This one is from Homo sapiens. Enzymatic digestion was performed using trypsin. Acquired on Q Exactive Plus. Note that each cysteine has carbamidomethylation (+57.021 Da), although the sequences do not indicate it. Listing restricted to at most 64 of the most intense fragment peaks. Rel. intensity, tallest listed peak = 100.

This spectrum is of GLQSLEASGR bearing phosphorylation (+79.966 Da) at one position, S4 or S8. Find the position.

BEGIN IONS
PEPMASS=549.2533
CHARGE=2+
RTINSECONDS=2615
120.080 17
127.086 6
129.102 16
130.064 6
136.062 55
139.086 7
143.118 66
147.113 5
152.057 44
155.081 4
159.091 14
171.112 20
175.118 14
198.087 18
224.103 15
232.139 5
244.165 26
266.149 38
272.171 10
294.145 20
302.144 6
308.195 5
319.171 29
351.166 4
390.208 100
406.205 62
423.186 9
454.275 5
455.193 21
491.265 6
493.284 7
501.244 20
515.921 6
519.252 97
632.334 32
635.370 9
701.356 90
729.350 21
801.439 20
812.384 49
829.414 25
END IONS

The modification is placed on S4, which gives GLQS[Phospho]LEASGR. y4 at 390.208, y5 at 519.252 and y6 at 632.334: consistent with S4, not with S8.

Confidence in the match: near certain, 99%
Identified fragments: 390.208 = y4, 519.252 = y5, 701.356 = y7-H3PO4, 143.118 = a2, 632.334 = y6, 319.171 = y3, 829.414 = y8-H3PO4, 455.193 = y8-H2O++, 501.244 = y5-H2O, 171.112 = b2, 175.118 = y1, 302.144 = y3-NH3, 232.139 = y2